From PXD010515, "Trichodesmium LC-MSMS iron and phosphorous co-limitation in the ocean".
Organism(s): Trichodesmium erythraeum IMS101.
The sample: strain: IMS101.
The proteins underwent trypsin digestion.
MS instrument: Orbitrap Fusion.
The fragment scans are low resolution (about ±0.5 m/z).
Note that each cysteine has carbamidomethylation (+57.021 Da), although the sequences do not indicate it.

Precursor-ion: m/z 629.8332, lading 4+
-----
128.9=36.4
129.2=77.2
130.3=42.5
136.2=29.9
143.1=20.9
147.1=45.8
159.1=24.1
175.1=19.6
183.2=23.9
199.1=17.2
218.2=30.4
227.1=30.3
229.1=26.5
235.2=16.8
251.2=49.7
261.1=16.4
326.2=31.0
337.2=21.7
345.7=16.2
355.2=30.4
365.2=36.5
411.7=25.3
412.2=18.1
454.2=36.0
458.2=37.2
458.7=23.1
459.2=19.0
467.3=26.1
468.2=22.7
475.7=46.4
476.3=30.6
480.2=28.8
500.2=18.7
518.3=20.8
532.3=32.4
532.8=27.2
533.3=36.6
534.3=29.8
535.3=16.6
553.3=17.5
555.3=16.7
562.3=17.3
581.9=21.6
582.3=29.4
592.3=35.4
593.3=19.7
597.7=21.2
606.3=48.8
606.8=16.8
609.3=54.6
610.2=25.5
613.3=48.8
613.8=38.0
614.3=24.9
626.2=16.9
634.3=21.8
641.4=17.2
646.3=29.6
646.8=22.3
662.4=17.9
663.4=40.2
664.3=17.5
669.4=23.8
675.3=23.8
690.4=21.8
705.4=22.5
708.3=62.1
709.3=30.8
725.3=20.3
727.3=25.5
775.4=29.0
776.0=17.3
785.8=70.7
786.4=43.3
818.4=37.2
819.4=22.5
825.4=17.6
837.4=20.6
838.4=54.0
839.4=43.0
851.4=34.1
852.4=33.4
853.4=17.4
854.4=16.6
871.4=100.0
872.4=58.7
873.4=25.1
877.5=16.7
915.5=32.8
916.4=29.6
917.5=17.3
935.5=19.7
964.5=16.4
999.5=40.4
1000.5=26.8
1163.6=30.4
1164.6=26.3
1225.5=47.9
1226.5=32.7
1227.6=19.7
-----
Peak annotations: 147.1 is y1, 218.2 is y2, 365.2 is y3, 183.2 is y3++, 480.2 is y4, 609.3 is y5, 708.3 is y6, 871.4 is y7, 999.5 is y8, 500.2 is y8++, 1225.5 is y10, 613.3 is y10++, 727.3 is y12++, 454.2 is b4, 553.3 is b5, 690.4 is b6, 345.7 is b6++, 475.7 is b8++, 532.3 is b9++, 582.3 is b10++, 646.3 is b11++, 786.4 is b7-NH3, 136.2 is imm Y, 610.2 is y5 13C, 709.3 is y6 13C, 872.4 is y7 13C, 1000.5 is y8 13C, 1226.5 is y10 13C
Candidates:
  KPLDVHLM[Oxidation]IVEPEKYVEDFAK - 99%
Calculated mass: 2515.3032 Da; Mass error: +0.2 ppm; Share of listed intensity explained: 35%; Bond coverage: 15 of 20; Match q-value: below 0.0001; Species: Trichodesmium erythraeum; Neutral mass: 2515.304 Da